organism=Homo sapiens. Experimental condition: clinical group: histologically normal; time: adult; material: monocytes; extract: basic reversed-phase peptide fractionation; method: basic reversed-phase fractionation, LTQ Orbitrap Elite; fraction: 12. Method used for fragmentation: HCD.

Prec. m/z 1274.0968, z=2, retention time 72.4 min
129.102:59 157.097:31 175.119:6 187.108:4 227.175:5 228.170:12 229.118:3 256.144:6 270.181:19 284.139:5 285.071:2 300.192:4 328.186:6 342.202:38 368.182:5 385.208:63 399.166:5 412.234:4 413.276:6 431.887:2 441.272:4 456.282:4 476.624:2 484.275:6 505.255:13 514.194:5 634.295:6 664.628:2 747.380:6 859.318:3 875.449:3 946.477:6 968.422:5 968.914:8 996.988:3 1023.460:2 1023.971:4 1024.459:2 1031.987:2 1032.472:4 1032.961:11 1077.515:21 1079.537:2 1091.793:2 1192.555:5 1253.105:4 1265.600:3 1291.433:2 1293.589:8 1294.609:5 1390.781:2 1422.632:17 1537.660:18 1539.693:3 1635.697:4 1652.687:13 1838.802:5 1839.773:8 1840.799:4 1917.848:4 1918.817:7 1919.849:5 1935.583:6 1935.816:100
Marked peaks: 129.102: a1; 157.097: b1; 175.119: y1; 228.170: int VK; 229.118: int LD; 256.144: int PW-CO; 270.181: b2; 284.139: int PW; 328.186: int LDV; 385.208: b3; 399.166: int PWD; 412.234: int KPW; 456.282: a4; 484.275: b4; 505.255: y4; 514.194: int PWDD; 634.295: y5; 747.380: y6; 946.477: y8; 1023.460: y17-H2O++; 1023.971: y17-H2O++ isotope; 1077.515: y9; 1293.589: y11; 1422.632: y12; 1537.660: y13; 1652.687: y14; 1935.816: y16
Peptide call: [Carbamyl]-LLDVKPWDDETDMAQLEAC[Carbamidomethyl]VR - 99%
Mods: carbamylation on the N-terminus and carbamidomethylation on C19
Elemental formula: C108H171N29O38S2
Share of listed intensity explained: 71%
Backbone bonds with an ion: 15 of 20
Source protein: Elongation factor 1-delta (EEF1D, P29692)
Residues: 199-219
Taxon: Homo sapiens
Measured neutral mass: 2546.179 Da
Order not fixed by the main ion series: P6-W7, T11-D12, A14-Q15, A18-V20